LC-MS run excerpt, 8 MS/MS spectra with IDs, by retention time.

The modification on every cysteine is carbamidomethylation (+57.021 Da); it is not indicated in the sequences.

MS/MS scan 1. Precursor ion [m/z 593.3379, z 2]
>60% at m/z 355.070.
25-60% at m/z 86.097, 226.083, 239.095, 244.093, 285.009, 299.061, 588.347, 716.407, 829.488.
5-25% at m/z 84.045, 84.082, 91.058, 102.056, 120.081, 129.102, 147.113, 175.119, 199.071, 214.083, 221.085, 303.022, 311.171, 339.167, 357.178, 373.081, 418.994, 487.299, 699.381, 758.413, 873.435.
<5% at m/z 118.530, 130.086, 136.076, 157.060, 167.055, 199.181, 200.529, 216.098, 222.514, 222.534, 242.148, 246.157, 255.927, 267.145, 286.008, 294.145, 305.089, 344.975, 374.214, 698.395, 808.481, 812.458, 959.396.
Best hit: ENILQTLQAR [90%]
Theoretical neutral mass: 1184.6513 Da; Measured neutral mass: 1184.661 Da
Fragment assignments:
175.12 → y1
246.16 → y2
374.21 → y3
487.30 → y4
588.35 → y5
716.41 → y6
829.49 → y7
244.09 → b2
357.18 → b3
812.46 → b7
698.40 → y6-H2O
226.08 → b2-H2O
339.17 → b3-H2O
102.06 → a1
216.10 → a2
242.15 → int(LQ)
84.05 → imm(E-H2O)
86.10 → imm(L/I)

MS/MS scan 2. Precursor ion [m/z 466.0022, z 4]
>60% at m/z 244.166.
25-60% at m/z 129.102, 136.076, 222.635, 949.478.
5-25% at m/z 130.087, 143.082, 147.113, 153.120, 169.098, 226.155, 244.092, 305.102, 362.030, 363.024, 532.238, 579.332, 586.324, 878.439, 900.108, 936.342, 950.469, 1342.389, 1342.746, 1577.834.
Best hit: AAFKPAYEAIAAAGDAVPK [90%]
Theoretical neutral mass: 1859.9781 Da; Measured neutral mass: 1859.980 Da
Fragment assignments:
147.11 → y1
244.17 → y2
143.08 → b2
878.44 → b8
949.48 → b9
129.10 → y1-H2O
130.09 → y1-NH3
226.16 → y2-H2O
169.10 → int(PA)
244.09 → int(AGD)
532.24 → int(PAYEA)
136.08 → imm(Y)

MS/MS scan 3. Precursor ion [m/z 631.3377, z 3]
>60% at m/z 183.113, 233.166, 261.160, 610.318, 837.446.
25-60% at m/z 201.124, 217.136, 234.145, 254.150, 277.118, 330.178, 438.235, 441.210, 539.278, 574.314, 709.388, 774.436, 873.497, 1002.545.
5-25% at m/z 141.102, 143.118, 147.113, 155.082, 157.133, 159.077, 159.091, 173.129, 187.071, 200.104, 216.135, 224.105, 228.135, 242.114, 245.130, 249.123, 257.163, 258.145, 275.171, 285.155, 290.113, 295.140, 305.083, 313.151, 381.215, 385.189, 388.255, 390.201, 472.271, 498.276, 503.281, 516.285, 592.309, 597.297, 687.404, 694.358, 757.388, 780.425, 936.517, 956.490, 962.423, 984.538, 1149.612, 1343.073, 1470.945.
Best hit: LSAPFPGSAQVGAVATGFSK [99%]
Theoretical neutral mass: 1890.9840 Da; Measured neutral mass: 1890.991 Da
Fragment assignments:
147.11 → y1
234.15 → y2
381.22 → y3
438.24 → y4
539.28 → y5
610.32 → y6
709.39 → y7
780.43 → y8
837.45 → y9
936.52 → y10
201.12 → b2
516.29 → b5
757.39 → b8
956.49 → b10
216.14 → y2-H2O
592.31 → y6-H2O
183.11 → b2-H2O
254.15 → b3-H2O
498.28 → b5-H2O
173.13 → a2
155.08 → int(PG)
159.08 → int(SA)
200.10 → int(AQ)
217.14 → int(PF-CO)
224.11 → int(PGS-H2O)
228.14 → int(QV)
242.11 → int(PGS)
245.13 → int(PF)
285.16 → int(QVG)
313.15 → int(PGSA)
441.21 → int(PGSAQ)

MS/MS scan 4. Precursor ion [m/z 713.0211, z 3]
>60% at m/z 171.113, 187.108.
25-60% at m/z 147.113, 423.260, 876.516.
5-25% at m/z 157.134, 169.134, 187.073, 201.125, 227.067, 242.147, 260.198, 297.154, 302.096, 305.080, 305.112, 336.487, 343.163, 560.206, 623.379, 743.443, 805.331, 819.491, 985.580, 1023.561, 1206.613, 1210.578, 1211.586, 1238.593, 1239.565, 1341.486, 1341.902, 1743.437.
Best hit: GLADVEDEGVEM(+15.99)GPVTVYLK [90%]
Theoretical neutral mass: 2136.0297 Da; Measured neutral mass: 2136.041 Da
Fragment assignments:
147.11 → y1
260.20 → y2
423.26 → y3
623.38 → y5
819.49 → y7
876.52 → y8
1023.56 → y9
171.11 → b2
242.15 → b3
187.07 → int(AD)
201.13 → int(VT)
302.10 → int(DEG)

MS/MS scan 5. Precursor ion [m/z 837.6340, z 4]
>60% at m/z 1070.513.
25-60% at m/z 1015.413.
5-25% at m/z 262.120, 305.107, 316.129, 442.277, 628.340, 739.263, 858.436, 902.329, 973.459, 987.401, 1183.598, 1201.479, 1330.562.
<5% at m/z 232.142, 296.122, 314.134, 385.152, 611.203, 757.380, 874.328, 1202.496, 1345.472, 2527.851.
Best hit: HNDDEQYIWESSAGGTFNIIPDTEGEPLGR [90%]
Theoretical neutral mass: 3346.5014 Da; Measured neutral mass: 3346.507 Da
Fragment assignments:
232.14 → y2
442.28 → y4
628.34 → y6
757.38 → y7
858.44 → y8
973.46 → y9
1070.51 → y10
1183.60 → y11
611.20 → b5
739.26 → b6
902.33 → b7
1015.41 → b8
1201.48 → b9
874.33 → a7
262.12 → int(FN)
296.12 → int(PDT-H2O)
314.13 → int(PDT)
316.13 → int(WE)

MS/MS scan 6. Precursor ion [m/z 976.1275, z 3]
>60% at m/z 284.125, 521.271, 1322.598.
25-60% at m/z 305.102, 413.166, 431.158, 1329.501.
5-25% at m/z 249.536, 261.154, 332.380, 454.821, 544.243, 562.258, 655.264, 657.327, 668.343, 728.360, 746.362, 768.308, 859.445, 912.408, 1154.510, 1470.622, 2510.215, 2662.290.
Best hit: EM(+15.99)TAILALPADEWFPANQEDFPYNK [90%]
Theoretical neutral mass: 2925.3531 Da; Measured neutral mass: 2925.361 Da
Fragment assignments:
261.15 → y2
521.27 → y4
668.34 → y5
912.41 → y7
1154.51 → y9
1322.60 → y11
562.26 → b5
746.36 → b7
859.45 → b8
431.16 → b4-H2O
544.24 → b5-H2O
657.33 → b6-H2O
728.36 → b7-H2O
284.13 → int(PAD)
413.17 → int(PADE)
655.26 → int(PANQED)

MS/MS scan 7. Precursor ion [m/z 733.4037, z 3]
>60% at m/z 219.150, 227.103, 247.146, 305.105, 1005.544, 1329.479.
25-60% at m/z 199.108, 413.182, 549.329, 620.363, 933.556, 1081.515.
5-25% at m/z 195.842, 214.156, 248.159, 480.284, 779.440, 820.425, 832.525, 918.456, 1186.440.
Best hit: QLILDGDYYLATVLASTLTK [90%]
Theoretical neutral mass: 2197.1882 Da; Measured neutral mass: 2197.189 Da
Fragment assignments:
248.16 → y2
549.33 → y5
620.36 → y6
832.53 → y8
933.56 → y9
918.46 → b8
1081.52 → b9
214.16 → a2

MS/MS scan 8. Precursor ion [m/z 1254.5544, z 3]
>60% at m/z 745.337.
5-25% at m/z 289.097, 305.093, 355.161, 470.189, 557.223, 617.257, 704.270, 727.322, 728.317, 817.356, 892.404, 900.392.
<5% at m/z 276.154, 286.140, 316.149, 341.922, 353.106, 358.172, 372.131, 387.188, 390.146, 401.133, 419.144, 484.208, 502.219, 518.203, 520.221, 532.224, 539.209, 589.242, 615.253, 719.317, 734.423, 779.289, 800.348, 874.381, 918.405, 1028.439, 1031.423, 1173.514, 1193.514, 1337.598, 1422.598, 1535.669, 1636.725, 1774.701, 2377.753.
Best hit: ADVTDSDLTQFNDICQTWSDSLGTQAFPQEDSGI [90%]
Theoretical neutral mass: 3760.6323 Da; Measured neutral mass: 3760.641 Da
Fragment assignments:
276.15 → y3
520.22 → y5
745.34 → y7
892.40 → y8
286.14 → b3
387.19 → b4
502.22 → b5
589.24 → b6
704.27 → b7
817.36 → b8
918.41 → b9
1193.51 → b11
1422.60 → b13
1535.67 → b14
727.32 → y7-H2O
728.32 → y7-NH3
874.38 → y8-H2O
484.21 → b5-H2O
900.39 → b9-H2O
1028.44 → b10-H2O
289.10 → int(CQ)
316.15 → int(DVT)
355.16 → int(PQE)
358.17 → int(GTQA)
372.13 → int(CQT-H2O)
390.15 → int(CQT)
470.19 → int(PQED)
557.22 → int(PQEDS)

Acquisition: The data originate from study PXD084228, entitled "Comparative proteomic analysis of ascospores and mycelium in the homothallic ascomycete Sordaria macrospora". The sample was prepared from Sordaria macrospora. Mycelium (liquid SWG, 4 days) or ascospores (solid SWG, 9-12 days) ground in liquid nitrogen, lysed; 12% SDS-PAGE lanes cut into 6 slices, in-gel digestion, C18 STAGE tips; nanoLC C18 on Q Exactive HF, data-dependent top-10 HCD. Conditions of this sample: genotype: wild type; medium: SWG medium. Digestion enzyme: trypsin. Mass spectrometer: Q Exactive HF. Fragmentation method: HCD.